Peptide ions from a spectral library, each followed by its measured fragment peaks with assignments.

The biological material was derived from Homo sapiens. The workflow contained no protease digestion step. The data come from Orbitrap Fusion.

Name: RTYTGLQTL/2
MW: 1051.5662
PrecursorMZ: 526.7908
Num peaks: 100
84.04 4 immonium Q-NH3
84.08 1
86.10 37 immonium L/I
101.07 4 immonium Q
110.07 5
118.09 2
120.08 6
129.10 2
132.10 4 y1
136.08 6 immonium Y
143.12 2
157.11 1
173.13 3
173.48 2
187.14 1
189.12 7
199.18 3
201.12 2
225.17 2
227.18 2
229.16 10
233.15 10 y2
249.16 2
326.17 1
326.21 5
350.18 2
390.69 2
398.71 3
410.72 2 b7^2
412.31 2
419.75 4
421.22 1 b3
423.26 3
429.27 2
440.30 9
447.23 1
452.26 4
452.60 3
458.27 5
458.60 3
467.75 2
468.26 1
486.27 1
495.96 3
496.30 3
517.28 2
546.27 1
551.30 1 a5
579.29 13 b5
581.31 2
600.31 2
614.33 3
615.33 6 y6-NH3
617.34 2
630.29 3
664.38 12 a6
683.32 3
685.39 2
692.37 17 b6
699.40 2
709.33 3
709.40 2
727.35 4
734.41 2
749.40 1
752.38 1
762.40 4
776.40 1
792.44 6 a7
806.39 3
818.43 2
820.43 30 b7
824.39 8
825.38 8
835.45 2
845.44 5
863.45 8
893.49 1 a8
903.48 1 b8-H2O
904.46 1
906.49 1
916.47 11
921.48 19 b8
928.47 5
934.49 5
1016.56 4
1017.55 2
1034.56 35
1052.55 100
1089.63 12
1174.72 7
1202.72 8
1259.74 2
1275.76 3
1285.75 8
1303.76 14
1345.77 3
1362.80 12
1372.79 60
1390.80 60
Certainty: very high

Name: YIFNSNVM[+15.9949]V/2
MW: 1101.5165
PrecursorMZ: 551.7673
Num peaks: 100
84.04 2
84.08 4
86.10 47 immonium L/I
87.06 3 immonium N
110.07 3
112.09 2
118.09 12 y1
120.08 19 immonium F
127.09 2
129.10 4
136.08 40 immonium Y
143.12 9
154.02 2
166.09 3
171.11 4
173.09 2
173.48 3
201.12 12 y2-CH4SO
202.08 7 internal-NS
219.12 5
247.11 3 y2-H2O
249.16 43 a2
262.12 7 internal-FN
265.12 29 y2
267.10 7
277.16 20 b2
287.15 3
300.19 2 y3-CH4SO
301.15 3 internal-SNV
304.18 2
331.14 2 internal-FNS-H2O
337.19 2
349.15 2 internal-FNS
363.21 2
364.19 6 y3
401.15 2
415.20 3 internal-NSNV
417.18 2
424.23 5 b3
445.19 2
446.29 3
448.19 2 internal-SNVM[+15.9949]
457.74 2
463.20 3 internal-FNSN
466.74 2
474.29 46
478.24 2 y4
497.18 4
526.89 3
527.06 4
530.39 4
530.81 3
538.27 4 b4
545.24 3
562.27 8
563.33 4
565.27 4 y5
571.34 11
611.29 12
615.31 2 y6-CH4SO
625.30 6 b5
629.30 16
666.38 3
668.39 11
679.31 4 y6
692.27 2
709.31 4
721.34 4 b6-H2O
722.32 4 b6-NH3
739.35 12 b6
745.36 3
762.38 13 y7-CH4SO
765.45 8
767.39 2
785.40 2
804.36 4
808.37 2 y7-H2O
808.49 30
809.36 4 y7-NH3
810.42 2 a7
820.41 3 b7-H2O
821.39 15 b7-NH3
822.50 4
826.38 21 y7
836.49 80
838.42 58 b7
873.49 2
876.46 2
914.46 9
921.57 2
932.47 3
949.57 26
968.43 19 b8-NH3
985.45 100 b8
1038.53 17
1051.95 6
1052.62 11
1084.57 59
1086.51 7
1102.58 38
Certainty: very high

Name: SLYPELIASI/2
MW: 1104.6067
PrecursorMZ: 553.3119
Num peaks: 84
86.05 2
86.09 2
86.10 37 immonium L/I
89.06 3
103.32 1
107.24 1
120.08 9
121.05 2
121.44 2
132.10 1
132.10 26 y1
133.09 2
135.12 2
136.08 22 immonium Y
143.05 2
157.14 3 internal-IA-CO
159.08 5 internal-AS
173.13 25 a2
173.48 11
185.13 4 internal-IA
187.11 2
195.10 4
199.11 4 internal-PE-CO
201.13 12 b2
219.14 27 y2
219.58 2
219.94 2
227.11 20 internal-PE
233.13 2
239.78 2
272.16 4 y3-H2O
284.11 2
290.17 10 y3
311.15 6
319.17 3
325.63 2
337.17 4
339.13 2
339.63 4
340.19 19 internal-PEL
364.19 6 b3
390.17 2 internal-YPE
403.26 4 y4
423.22 2
425.28 2
444.25 4
453.28 6 internal-PELI
478.76 3
487.22 4
487.73 5
487.77 5
494.23 2
494.70 3
494.73 4
496.31 3
503.74 6
522.30 3
524.31 4 internal-PELIA
564.65 3
590.28 2 b5
616.34 2
675.37 3
678.26 3
685.36 5 b6-H2O
703.37 19 b6
723.25 2
724.43 5 y7-H2O
742.44 18 y7
747.35 9
774.41 4
816.46 21 b7
835.79 3
844.44 10
859.50 3 a8
869.49 7 b8-H2O
887.50 25 b8
898.64 3
905.51 7 y8
956.52 8 b9-H2O
974.53 13 b9
1005.47 17
1104.54 100
1105.46 20
1105.63 22 precursor
Certainty: very high

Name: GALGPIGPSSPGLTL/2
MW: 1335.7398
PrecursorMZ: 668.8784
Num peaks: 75
89.86 3
91.06 6
96.03 3
103.23 4
103.72 3
106.01 4
115.57 4
120.08 12
127.09 7 internal-GP-CO
132.10 13 y1
135.35 4
136.08 9
143.12 10
155.08 17 internal-GP
155.40 5
163.09 6
165.12 5
167.06 8
173.48 53
173.83 5
177.23 5
179.43 6
183.15 11
187.14 11
189.56 6
195.11 6
197.13 12
200.51 7
209.01 7
215.14 8 y2-H2O
225.04 8
233.15 57 y2
239.10 7
240.17 9
268.17 12 internal-LGP
270.98 7
281.08 7
285.01 7
299.17 9 b4
325.16 15
332.49 7
338.66 11
350.28 7
351.20 11
355.07 18
357.07 19
359.03 40
365.16 9
367.24 9
377.42 8
429.09 19
437.98 8
481.31 9 a6
500.31 30 y5
509.31 53 b6
565.38 10
566.33 22 b7
567.94 9
568.27 11
587.34 16 y6
603.38 12
659.87 37 precursor-H2O^2
689.21 15
721.04 33
725.55 10
750.42 15 b9
771.42 22 y8
819.43 12 b10-H2O
828.45 83 y9
837.45 21 b10
859.17 29
861.17 54
1095.60 28 y12
1104.61 100 b13
1205.65 52 b14
Certainty: very high